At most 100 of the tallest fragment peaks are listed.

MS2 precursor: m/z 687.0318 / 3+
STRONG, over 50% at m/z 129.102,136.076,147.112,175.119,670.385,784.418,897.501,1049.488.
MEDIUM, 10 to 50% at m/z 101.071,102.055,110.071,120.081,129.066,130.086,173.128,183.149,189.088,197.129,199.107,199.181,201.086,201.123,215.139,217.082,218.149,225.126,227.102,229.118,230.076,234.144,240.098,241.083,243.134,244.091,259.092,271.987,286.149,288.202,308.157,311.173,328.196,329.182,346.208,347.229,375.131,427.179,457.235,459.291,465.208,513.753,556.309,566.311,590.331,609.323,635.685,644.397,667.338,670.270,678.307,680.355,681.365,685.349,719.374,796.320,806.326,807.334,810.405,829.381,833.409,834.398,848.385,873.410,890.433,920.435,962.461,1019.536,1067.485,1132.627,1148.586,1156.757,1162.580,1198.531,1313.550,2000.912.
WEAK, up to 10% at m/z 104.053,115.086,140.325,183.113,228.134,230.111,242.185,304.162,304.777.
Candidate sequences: {"KAQEVEVLLSENEMLQAK": "99%"}
PTMs: none
Mass error: +3.3 ppm
Matched intensity: 41%
Backbone bonds with an ion: 15 of 17
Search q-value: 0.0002
Species: Homo sapiens
Precursor neutral mass: 2058.074 Da
Residues whose order the peaks leave open: K1-Q3
Fragment ions:
Imm-Q: 101.071
Imm-E: 102.055
Imm-M: 104.053
y1-H2O: 129.102
y1-NH3: 130.086
y1: 147.112
b2-NH3: 183.113
y2-NH3: 201.123
y2: 218.149
b3-NH3: 311.173
b3: 328.196
y3-NH3: 329.182
y3: 346.208
int(NEM): 375.131
b4: 457.235
y4: 459.291
b5: 556.309
y5: 590.331
b6-H2O: 667.338
b6: 685.349
y6: 719.374
b7: 784.418
y7: 833.409
b8: 897.501
y8: 962.461
y9: 1049.488
y10: 1162.580

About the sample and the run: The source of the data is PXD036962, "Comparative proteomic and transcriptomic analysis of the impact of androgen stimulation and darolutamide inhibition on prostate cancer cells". Species of origin: Homo sapiens. The sample: strain: VCaP; material: prostate cancer cell line. Enzyme: trypsin. MS2 spectra: HCD, acquired on Q Exactive Plus.